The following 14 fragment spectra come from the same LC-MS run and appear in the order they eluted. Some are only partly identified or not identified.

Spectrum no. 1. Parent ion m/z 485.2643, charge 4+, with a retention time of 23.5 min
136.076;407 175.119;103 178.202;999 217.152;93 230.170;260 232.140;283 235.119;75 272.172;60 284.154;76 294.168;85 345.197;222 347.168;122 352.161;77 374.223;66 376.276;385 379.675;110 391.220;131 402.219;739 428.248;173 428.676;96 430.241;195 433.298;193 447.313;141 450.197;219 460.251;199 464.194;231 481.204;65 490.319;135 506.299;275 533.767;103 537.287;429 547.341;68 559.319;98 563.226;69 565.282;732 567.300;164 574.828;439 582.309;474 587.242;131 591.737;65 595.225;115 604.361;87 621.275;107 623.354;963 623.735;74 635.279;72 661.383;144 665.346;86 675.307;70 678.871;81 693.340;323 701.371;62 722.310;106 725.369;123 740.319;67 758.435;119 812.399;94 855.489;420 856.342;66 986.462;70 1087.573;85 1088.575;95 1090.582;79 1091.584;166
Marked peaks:
y1 376.276
y2 433.298
y2^2 217.152
y3 490.319
y4 547.341
y5 604.361
y6 661.383
y7 758.435
y8 855.489
y8^2 428.248
y9^2 506.299
y10^2 574.828
y11^2 623.354
b1 345.197
b2 402.219
b3 565.282
b4 693.340
y5-NH3^2 294.168
y12-NH3^2 678.871
b7-NH3^2 533.767
a2 374.223
a3 537.287
a4 665.346
PH internal 235.119
PHR internal 391.220
Y immonium 136.076
whole tag 230.170
Putative peptide: [TMT6plex]-N[Deamidated]GYQPHRPPGGGGGK[TMT6plex] - almost certain, 99%
Mods: a TMT 6/10/11-plex tag on the N-terminus, deamidation on N1 and a TMT 6/10/11-plex tag on K15 | Calculated mass: 1937.0273 Da

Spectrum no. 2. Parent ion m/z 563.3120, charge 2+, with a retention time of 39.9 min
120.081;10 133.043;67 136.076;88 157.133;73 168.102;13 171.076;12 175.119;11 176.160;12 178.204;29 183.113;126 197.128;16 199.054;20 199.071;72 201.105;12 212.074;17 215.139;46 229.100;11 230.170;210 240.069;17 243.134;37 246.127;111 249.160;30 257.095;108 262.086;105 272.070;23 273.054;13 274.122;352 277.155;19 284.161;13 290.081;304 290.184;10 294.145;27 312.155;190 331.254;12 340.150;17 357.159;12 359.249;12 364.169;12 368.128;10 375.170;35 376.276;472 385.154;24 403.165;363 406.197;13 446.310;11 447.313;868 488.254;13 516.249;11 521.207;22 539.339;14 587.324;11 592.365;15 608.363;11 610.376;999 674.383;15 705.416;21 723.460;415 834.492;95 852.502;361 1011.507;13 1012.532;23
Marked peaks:
y1 376.276
y2 447.313
y3 610.376
y4 723.460
y5 852.502
y6 1012.532
b2 274.122
b3 403.165
b4 516.249
y1-NH3 359.249
y3-H2O 592.365
y5-H2O 834.492
b3-H2O 385.154
a2 246.127
a3 375.170
a4 488.254
EL-CO internal 215.139
EL internal 243.134
LY-CO internal 249.160
C[Carbamidomethyl]E-CO internal 262.086
C[Carbamidomethyl]E-H2O internal 272.070
LY internal 277.155
C[Carbamidomethyl]E internal 290.081
ELY internal 406.197
C(cam) immonium 133.043
Y immonium 136.076
whole tag 230.170
Putative peptide: LC[Carbamidomethyl]ELYAK[TMT6plex] - almost certain, 98%
Mods: carbamidomethylation on C2 and a TMT 6/10/11-plex tag on K7 | Calculated mass: 1124.6103 Da

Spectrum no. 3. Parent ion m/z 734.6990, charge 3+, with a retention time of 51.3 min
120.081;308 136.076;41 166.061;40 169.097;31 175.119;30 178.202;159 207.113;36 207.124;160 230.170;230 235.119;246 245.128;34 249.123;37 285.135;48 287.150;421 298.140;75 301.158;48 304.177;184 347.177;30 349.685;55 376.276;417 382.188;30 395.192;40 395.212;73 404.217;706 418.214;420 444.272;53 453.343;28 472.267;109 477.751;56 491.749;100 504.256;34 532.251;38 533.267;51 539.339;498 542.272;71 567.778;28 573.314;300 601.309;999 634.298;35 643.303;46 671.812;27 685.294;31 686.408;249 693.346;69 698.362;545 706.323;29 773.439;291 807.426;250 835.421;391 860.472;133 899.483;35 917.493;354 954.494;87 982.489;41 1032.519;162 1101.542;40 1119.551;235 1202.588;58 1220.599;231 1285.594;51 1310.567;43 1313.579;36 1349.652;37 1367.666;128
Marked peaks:
y1 376.276
y2 539.339
y3 686.408
y4 773.439
y5 860.472
y6 917.493
y7 1032.519
y8 1119.551
y9 1220.599
y10 1367.666
b2 304.177
b4 472.267
b5 601.309
b5^2 301.158
b6 698.362
b6^2 349.685
b7 835.421
b7^2 418.214
b8 982.489
b8^2 491.749
b9^2 542.272
b11 1285.594
b11^2 643.303
b12^2 671.812
y6-H2O 899.483
y8-H2O 1101.542
y9-H2O 1202.588
y10-H2O 1349.652
b2-NH3 287.150
b9-H2O^2 533.267
b11-H2O^2 634.298
b13-H2O^2 706.323
a4 444.272
a5 573.314
a7 807.426
a8 954.494
PA internal 169.097
PH-CO internal 207.124
PH internal 235.119
FT internal 249.123
HF internal 285.135
PAE internal 298.140
PHF internal 382.188
PAEP internal 395.192
PAEPH internal 532.251
PHFTSD internal 685.294
F immonium 120.081
Y immonium 136.076
whole tag 230.170
Putative peptide: FRPAEPHFTSDGSSFYK[TMT6plex] - almost certain, 99%
Mods: a TMT 6/10/11-plex tag on K17 | Calculated mass: 2201.0745 Da

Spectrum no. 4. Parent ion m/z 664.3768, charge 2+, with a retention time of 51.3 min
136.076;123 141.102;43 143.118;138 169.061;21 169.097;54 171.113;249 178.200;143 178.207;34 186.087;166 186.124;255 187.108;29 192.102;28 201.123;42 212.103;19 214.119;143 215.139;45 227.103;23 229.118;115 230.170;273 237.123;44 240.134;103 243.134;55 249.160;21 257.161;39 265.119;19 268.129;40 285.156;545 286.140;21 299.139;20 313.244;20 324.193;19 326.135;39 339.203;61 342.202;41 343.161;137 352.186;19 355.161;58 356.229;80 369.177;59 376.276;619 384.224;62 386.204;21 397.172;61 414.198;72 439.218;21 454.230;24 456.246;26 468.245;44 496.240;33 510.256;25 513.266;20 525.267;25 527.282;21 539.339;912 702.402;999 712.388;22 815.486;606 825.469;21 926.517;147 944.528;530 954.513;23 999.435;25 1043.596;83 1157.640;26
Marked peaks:
y1 376.276
y2 539.339
y3 702.402
y4 815.486
y5 944.528
y6 1043.596
y7 1157.640
b2 171.113
b3 285.156
b4 384.224
b5 513.266
y5-H2O 926.517
b3-NH3 268.129
b5-NH3 496.240
a2 143.118
a3 257.161
a4 356.229
AN internal 186.087
NV-CO internal 186.124
VE-CO internal 201.123
NV internal 214.119
EL-CO internal 215.139
VE internal 229.118
EL internal 243.134
VEL-H2O internal 324.193
VEL internal 342.202
NVE internal 343.161
ANVE internal 414.198
NVEL internal 456.246
Y immonium 136.076
whole tag 230.170
Putative peptide: VANVELYYK[TMT6plex] - almost certain, 99%
Mods: a TMT 6/10/11-plex tag on K9 | Calculated mass: 1326.7386 Da

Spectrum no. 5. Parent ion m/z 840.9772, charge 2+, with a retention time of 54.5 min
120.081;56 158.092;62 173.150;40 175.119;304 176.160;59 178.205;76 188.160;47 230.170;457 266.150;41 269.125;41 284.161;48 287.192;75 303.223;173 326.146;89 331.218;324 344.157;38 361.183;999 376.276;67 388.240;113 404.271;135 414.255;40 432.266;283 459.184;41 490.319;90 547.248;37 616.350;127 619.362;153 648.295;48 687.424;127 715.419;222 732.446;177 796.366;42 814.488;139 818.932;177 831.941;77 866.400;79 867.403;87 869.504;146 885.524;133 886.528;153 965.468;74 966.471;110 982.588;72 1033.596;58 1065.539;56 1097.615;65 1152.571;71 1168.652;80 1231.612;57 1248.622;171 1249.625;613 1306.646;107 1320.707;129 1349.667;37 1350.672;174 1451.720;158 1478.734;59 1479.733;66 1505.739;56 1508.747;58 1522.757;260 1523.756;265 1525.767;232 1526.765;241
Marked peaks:
y1 376.276
y2 490.319
y3 619.362
y4 732.446
y5 869.504
y6 982.588
y7 1097.615
y8 1168.652
y4-NH3 715.419
whole tag 230.170
Putative peptide: LGTQLADLHLENK[TMT6plex] - highly likely, 90%
Mods: a TMT 6/10/11-plex tag on K13 | Calculated mass: 1679.9409 Da

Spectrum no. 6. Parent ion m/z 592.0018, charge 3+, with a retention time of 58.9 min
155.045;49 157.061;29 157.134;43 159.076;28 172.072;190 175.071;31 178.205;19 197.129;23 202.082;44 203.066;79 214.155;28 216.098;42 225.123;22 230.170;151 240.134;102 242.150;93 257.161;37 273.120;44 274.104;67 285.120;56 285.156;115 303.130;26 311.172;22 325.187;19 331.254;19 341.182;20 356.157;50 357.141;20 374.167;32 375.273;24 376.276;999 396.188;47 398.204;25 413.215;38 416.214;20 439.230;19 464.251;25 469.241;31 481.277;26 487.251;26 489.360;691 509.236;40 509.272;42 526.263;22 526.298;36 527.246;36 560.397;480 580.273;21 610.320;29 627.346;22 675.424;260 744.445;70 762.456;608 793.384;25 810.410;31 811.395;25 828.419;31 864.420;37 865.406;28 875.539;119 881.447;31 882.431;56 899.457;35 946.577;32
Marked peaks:
y1 376.276
y2 489.360
y3 560.397
y4 675.424
y5 762.456
y6 875.539
y7 946.577
b2 172.072
b3 285.156
b4 413.215
b5 526.298
b6 627.346
b8 828.419
b9 899.457
y5-H2O 744.445
b2-NH3 155.045
b4-NH3 396.188
b5-NH3 509.272
b6-NH3 610.320
b8-H2O 810.410
b8-NH3 811.395
b9-H2O 881.447
b9-NH3 882.431
a3 257.161
SA internal 159.076
SD-CO internal 175.071
NS internal 202.082
SD internal 203.066
IQ-CO internal 214.155
TN internal 216.098
IQ internal 242.150
NSA internal 273.120
SDA internal 274.104
TNS-H2O internal 285.120
TNS internal 303.130
TNSA internal 374.167
LTNS internal 416.214
whole tag 230.170
Putative peptide: GNIQLTNSAISDALK[TMT6plex] - almost certain, 99%
Mods: a TMT 6/10/11-plex tag on K15 | Calculated mass: 1772.9835 Da

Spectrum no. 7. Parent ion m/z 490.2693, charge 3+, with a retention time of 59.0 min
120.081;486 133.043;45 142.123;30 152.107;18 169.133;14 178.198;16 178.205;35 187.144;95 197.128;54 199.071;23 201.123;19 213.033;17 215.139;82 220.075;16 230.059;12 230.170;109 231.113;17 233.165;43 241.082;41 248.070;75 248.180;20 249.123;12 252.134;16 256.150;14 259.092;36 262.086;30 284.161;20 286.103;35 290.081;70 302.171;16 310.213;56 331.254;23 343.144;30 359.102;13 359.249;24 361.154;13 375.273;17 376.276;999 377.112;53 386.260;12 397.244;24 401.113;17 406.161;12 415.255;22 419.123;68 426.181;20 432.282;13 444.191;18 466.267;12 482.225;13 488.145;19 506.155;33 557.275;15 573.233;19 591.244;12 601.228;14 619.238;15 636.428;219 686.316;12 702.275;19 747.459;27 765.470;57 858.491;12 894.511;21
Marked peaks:
y1 376.276
y3 636.428
y4 765.470
y5 894.511
b2 215.139
b4 415.255
y1-NH3 359.249
y4-H2O 747.459
b2-H2O 197.128
b3-H2O 310.213
b4-H2O 397.244
b5-H2O 557.275
b6-H2O 686.316
a2 187.144
LS internal 201.123
SC[Carbamidomethyl]-CO internal 220.075
SC[Carbamidomethyl]-H2O internal 230.059
EE-H2O internal 241.082
SC[Carbamidomethyl] internal 248.070
EE internal 259.092
C[Carbamidomethyl]E-CO internal 262.086
TLS-H2O internal 284.161
C[Carbamidomethyl]E internal 290.081
TLS internal 302.171
LSC[Carbamidomethyl]-H2O internal 343.144
SC[Carbamidomethyl]E-H2O internal 359.102
LSC[Carbamidomethyl] internal 361.154
SC[Carbamidomethyl]E internal 377.112
C[Carbamidomethyl]EE-H2O internal 401.113
EEF internal 406.161
C[Carbamidomethyl]EE internal 419.123
SC[Carbamidomethyl]EE internal 506.155
F immonium 120.081
C(cam) immonium 133.043
whole tag 230.170
Putative peptide: LTLSC[Carbamidomethyl]EEFIK[TMT6plex] - almost certain, 99%
Mods: carbamidomethylation on C5 and a TMT 6/10/11-plex tag on K10 | Calculated mass: 1467.7846 Da

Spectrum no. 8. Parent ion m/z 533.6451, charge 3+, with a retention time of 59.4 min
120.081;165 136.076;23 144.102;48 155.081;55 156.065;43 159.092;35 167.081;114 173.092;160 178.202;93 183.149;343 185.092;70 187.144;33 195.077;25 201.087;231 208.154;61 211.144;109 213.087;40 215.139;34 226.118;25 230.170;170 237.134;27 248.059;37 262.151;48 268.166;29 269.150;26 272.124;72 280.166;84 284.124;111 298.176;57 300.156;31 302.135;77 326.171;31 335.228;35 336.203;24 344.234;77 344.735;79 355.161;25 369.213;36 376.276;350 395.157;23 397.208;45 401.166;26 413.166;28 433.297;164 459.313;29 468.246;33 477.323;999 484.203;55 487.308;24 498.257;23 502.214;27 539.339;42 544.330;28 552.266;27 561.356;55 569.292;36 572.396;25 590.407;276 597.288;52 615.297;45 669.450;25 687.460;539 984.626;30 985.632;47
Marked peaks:
y1 376.276
y2 477.323
y3 590.407
y4 687.460
y4^2 344.234
y7 984.626
b2 201.087
b3 272.124
b4 401.166
b5 502.214
b6 615.297
y2-H2O 459.313
y3-H2O 572.396
y4-H2O 669.450
y4-H2O^2 335.228
b5-H2O 484.203
b6-H2O 597.288
a2 173.092
PS-H2O internal 167.081
LP-CO internal 183.149
PS internal 185.092
TL-CO internal 187.144
LP internal 211.144
TL internal 215.139
LPS-H2O internal 280.166
AET-H2O internal 284.124
LPS internal 298.176
AET internal 302.135
whole tag 230.170
Putative peptide: AEAETLPSLPITK[TMT6plex] - almost certain, 99%
Mods: a TMT 6/10/11-plex tag on K13 | Calculated mass: 1597.9130 Da

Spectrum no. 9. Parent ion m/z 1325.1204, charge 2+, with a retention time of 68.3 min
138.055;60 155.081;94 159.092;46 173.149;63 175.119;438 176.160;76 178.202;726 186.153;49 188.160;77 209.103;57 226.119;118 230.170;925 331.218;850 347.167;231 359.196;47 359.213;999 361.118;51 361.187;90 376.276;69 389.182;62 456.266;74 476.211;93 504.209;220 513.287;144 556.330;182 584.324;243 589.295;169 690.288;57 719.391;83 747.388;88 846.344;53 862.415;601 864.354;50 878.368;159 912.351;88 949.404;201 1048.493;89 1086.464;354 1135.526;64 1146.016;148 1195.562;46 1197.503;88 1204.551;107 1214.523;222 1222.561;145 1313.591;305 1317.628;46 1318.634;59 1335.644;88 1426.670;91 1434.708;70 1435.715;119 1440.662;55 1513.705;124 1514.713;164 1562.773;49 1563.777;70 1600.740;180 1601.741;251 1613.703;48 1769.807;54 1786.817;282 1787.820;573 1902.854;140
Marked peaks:
y1 175.119
y3 347.167
y4 476.211
y5 589.295
y7 878.368
y8 949.404
y9 1086.464
y10 1214.523
y11 1313.591
y12 1426.670
y13 1513.705
y14 1600.740
y15 1786.817
b1 359.213
b2 456.266
b3 513.287
b4 584.324
b5 747.388
b6 862.415
b7 1048.493
b8 1135.526
b9 1222.561
b10 1335.644
b11 1434.708
b12 1562.773
y10-NH3 1197.503
y15-NH3 1769.807
b9-H2O 1204.551
b10-H2O 1317.628
a1 331.218
a4 556.330
a5 719.391
PG internal 155.081
HA internal 209.103
PGA internal 226.119
AC[Carbamidomethyl]E internal 361.118
PGAY internal 389.182
PGAYD internal 504.209
PGAYDW internal 690.288
W immonium 159.092
whole tag 230.170
b10-H2O M+1 1318.634
b11 M+1 1435.715
y13 M+1 1514.713
b12 M+1 1563.777
y14 M+1 1601.741
y15 M+1 1787.820
Putative peptide: [TMT6plex]-EPGAYDWSSIVQHAC[Carbamidomethyl]ELEGDR picked at isotope +1 - almost certain, 99%
Mods: a TMT 6/10/11-plex tag on the N-terminus and carbamidomethylation on C15 | Calculated mass: 2647.2176 Da

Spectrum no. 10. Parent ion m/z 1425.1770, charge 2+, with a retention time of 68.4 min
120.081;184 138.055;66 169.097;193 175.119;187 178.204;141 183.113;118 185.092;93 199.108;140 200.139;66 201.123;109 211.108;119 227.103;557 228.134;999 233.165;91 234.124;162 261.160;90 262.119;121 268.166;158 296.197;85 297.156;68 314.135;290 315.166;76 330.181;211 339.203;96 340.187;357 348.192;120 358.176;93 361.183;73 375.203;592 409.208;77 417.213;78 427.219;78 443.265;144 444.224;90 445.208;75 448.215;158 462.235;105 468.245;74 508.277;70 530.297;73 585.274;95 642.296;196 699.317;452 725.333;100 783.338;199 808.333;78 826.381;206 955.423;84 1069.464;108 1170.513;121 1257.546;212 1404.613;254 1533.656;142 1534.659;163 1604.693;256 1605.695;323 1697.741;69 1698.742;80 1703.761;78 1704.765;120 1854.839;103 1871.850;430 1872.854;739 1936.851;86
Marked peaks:
y1 175.119
y3 361.183
y4 448.215
y5 585.274
y6 642.296
b2 228.134
b3 375.203
y7-CH4SO 725.333
y8-CH4SO 826.381
y9-CH4SO 955.423
y10-CH4SO 1069.464
y11-CH4SO 1170.513
y12-CH4SO 1257.546
y13-CH4SO 1404.613
y14-CH4SO 1533.656
y15-CH4SO 1604.693
y16-CH4SO 1703.761
y18-CH4SO 1871.850
b2-NH3 211.108
b3-NH3 358.176
a2 200.139
PAV internal 268.166
SPE internal 314.135
FLS-H2O internal 330.181
PAVA internal 339.203
PEL internal 340.187
FLS internal 348.192
LSPE internal 427.219
NFLS internal 462.235
PAVAE internal 468.245
PELPA internal 508.277
F immonium 120.081
y14-CH4SO M+1 1534.659
y15-CH4SO M+1 1605.695
y16-CH4SO M+1 1704.765
y18-CH4SO M+1 1872.854
Putative peptide: LNFLSPELPAVAEFSTNETM[Oxidation]GHSADR - more likely than not, 80%; or LNFSLPELPAVAEFSTNETM[Oxidation]GHSADR - less likely, 5%
Two adjacent residues could be the other way round.

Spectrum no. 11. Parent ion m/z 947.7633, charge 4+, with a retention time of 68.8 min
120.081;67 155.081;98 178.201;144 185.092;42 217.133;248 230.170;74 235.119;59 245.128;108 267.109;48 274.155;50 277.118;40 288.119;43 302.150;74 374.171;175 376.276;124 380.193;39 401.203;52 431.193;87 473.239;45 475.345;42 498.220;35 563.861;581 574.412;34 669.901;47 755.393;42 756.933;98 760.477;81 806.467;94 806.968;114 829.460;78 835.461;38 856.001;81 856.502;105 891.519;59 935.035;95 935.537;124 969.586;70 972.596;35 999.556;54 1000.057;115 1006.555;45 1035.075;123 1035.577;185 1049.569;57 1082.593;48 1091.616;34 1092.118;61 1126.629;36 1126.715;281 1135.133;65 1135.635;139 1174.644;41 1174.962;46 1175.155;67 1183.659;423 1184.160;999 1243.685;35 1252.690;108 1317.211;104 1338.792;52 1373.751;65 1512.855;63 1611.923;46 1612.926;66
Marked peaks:
y1 376.276
y2 475.345
y3 574.412
y5 760.477
y8 1126.715
y8^2 563.861
y10 1338.792
y10^2 669.901
y12 1512.855
y12^2 756.933
y13 1611.923
y13^2 806.467
y14^2 856.001
y15^2 891.519
y16^2 935.035
y17^2 999.556
y18^2 1035.075
y19^2 1091.616
y20^2 1135.133
y21^2 1183.659
y20-NH3^2 1126.629
y21-H2O^2 1174.644
y21-NH3^2 1175.155
y22-NH3^2 1243.685
GP internal 155.081
PS internal 185.092
PF-CO internal 217.133
HP internal 235.119
PF internal 245.128
EH internal 267.109
FE internal 277.118
ESA internal 288.119
GPF internal 302.150
PFE internal 374.171
IEH internal 380.193
ESAL internal 401.203
GPFE internal 431.193
PFEV internal 473.239
F immonium 120.081
whole tag 230.170
y13^2 M+1 806.968
y14^2 M+1 856.502
y16^2 M+1 935.537
y17^2 M+1 1000.057
y18^2 M+1 1035.577
y19^2 M+1 1092.118
y20^2 M+1 1135.635
y21^2 M+1 1184.160
y13 M+1 1612.926
Putative peptide: IGPFEVESALIEHPSIAESAVVSSPDPIRGEVVK[TMT6plex] - highly likely, 90%
Mods: a TMT 6/10/11-plex tag on K34 | Calculated mass: 3787.0247 Da

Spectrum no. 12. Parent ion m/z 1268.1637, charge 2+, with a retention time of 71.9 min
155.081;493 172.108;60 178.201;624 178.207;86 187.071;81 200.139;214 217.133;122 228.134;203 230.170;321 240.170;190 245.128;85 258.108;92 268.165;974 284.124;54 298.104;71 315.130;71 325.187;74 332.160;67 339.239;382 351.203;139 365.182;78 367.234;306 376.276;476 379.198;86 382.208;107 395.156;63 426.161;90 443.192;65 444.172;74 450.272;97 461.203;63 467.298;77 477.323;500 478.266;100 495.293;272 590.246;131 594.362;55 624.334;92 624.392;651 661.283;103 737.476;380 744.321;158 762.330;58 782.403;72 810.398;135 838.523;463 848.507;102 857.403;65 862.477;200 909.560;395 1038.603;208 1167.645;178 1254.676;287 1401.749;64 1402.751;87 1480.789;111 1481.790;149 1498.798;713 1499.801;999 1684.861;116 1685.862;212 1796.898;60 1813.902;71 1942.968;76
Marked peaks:
y1 376.276
y2 477.323
y3 624.392
y4 737.476
y5 838.523
y6 909.560
y7 1038.603
y8 1167.645
y9 1254.676
y10 1401.749
y11 1498.798
y13 1684.861
y14 1813.902
b2 228.134
b3 325.187
b4 382.208
b5 495.293
b6 594.362
y11-H2O 1480.789
b4-NH3 365.182
b5-NH3 478.266
a2 200.139
a5 467.298
PG internal 155.081
EG internal 187.071
PF-CO internal 217.133
PF internal 245.128
QE internal 258.108
LPG internal 268.165
GEP internal 284.124
QEG internal 315.130
PFS internal 332.160
PGLV internal 367.234
QEGE internal 444.172
EPFS internal 461.203
PFSEE internal 590.246
PGLVQE internal 624.334
PFSEEA internal 661.283
whole tag 230.170
y10 M+1 1402.751
y11-H2O M+1 1481.790
y11 M+1 1499.801
y13 M+1 1685.862
Putative peptide: NLPGLVQEGEPFSEEATLFTK[TMT6plex] - almost certain, 99%
Mods: a TMT 6/10/11-plex tag on K21 | Calculated mass: 2534.3107 Da

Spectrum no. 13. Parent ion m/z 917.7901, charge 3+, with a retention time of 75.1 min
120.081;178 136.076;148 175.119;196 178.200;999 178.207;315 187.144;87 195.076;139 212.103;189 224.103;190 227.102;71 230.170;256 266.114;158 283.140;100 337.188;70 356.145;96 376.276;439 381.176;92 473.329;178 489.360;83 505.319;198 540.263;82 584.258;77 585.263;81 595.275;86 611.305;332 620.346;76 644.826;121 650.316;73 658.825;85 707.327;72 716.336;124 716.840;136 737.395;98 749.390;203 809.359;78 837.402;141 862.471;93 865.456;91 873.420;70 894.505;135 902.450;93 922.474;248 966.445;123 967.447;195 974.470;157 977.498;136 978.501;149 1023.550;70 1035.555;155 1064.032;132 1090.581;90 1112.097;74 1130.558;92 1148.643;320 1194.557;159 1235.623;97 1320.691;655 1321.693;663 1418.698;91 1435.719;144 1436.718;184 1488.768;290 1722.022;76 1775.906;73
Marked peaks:
y1 376.276
y2 505.319
y3 620.346
y4 749.390
y5 862.471
y6 977.498
y7 1090.581
b3 611.305
b5 837.402
b6 966.445
b8 1194.557
y9-H2O 1320.691
b6-CH4SO 902.450
b8-CH4SO 1130.558
PEE internal 356.145
PEELD internal 584.258
F immonium 120.081
whole tag 230.170
PEELD internal M+1 585.263
b6 M+1 967.447
y6 M+1 978.501
y9-H2O M+1 1321.693
Putative peptide: [TMT6plex]-M[Oxidation]SFPEELDMSTFIDIEDEK[TMT6plex] picked at isotope +1 - highly likely, 90%
Mods: a TMT 6/10/11-plex tag on the N-terminus, oxidation on M1 and a TMT 6/10/11-plex tag on K19 | Calculated mass: 2749.3120 Da

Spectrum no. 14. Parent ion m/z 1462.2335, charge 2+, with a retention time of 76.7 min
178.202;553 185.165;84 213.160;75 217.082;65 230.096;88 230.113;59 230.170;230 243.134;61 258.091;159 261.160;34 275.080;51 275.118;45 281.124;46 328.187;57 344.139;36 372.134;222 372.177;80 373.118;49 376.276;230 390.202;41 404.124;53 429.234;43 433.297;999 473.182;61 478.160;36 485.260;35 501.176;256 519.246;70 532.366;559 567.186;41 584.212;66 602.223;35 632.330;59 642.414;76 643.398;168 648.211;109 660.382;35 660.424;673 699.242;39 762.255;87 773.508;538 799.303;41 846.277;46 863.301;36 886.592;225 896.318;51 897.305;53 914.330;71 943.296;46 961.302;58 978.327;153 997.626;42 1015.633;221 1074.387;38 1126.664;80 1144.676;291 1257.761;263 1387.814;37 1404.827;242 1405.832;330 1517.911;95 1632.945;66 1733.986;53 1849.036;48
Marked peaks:
y1 376.276
y2 433.297
y3 532.366
y4 660.424
y5 773.508
y6 886.592
y7 1015.633
y8 1144.676
y9 1257.761
y10 1404.827
y11 1517.911
y12 1632.945
y13 1733.986
b2 213.160
b3 328.187
b4 429.234
y4-H2O 642.414
y4-NH3 643.398
y7-H2O 997.626
y8-H2O 1126.664
y10-NH3 1387.814
a2 185.165
DT internal 217.082
PC[Carbamidomethyl]-CO internal 230.096
LE internal 243.134
PC[Carbamidomethyl] internal 258.091
IF internal 261.160
C[Carbamidomethyl]N internal 275.080
PC[Carbamidomethyl]N internal 372.134
LEE internal 372.177
FLE internal 390.202
C[Carbamidomethyl]NE internal 404.124
TPC[Carbamidomethyl]N internal 473.182
M[Oxidation]NTD internal 478.160
LEEI internal 485.260
PC[Carbamidomethyl]NE internal 501.176
FLEE internal 519.246
PC[Carbamidomethyl]NEM[Oxidation] internal 648.211
PC[Carbamidomethyl]NEM[Oxidation]N internal 762.255
whole tag 230.170
y10 M+1 1405.832
Putative peptide: IVDTPC[Carbamidomethyl]NEM[Oxidation]NTDIFLEEIIQVGK[TMT6plex] - highly likely, 95%
Mods: carbamidomethylation on C6, oxidation on M9 and a TMT 6/10/11-plex tag on K23 | Calculated mass: 2922.4558 Da

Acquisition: Biological source: Mus musculus. Sample conditions: run type: fraction series; material: liver; genotype: Hlcs floxed; time: 24 h fasted; tmt mix: eGFP-injected control and iCre-injected Hlcs liver knockout; fraction: 15. Peptides were produced with trypsin as the protease. The spectra come from Orbitrap Fusion Lumos, and fragmentation was by HCD.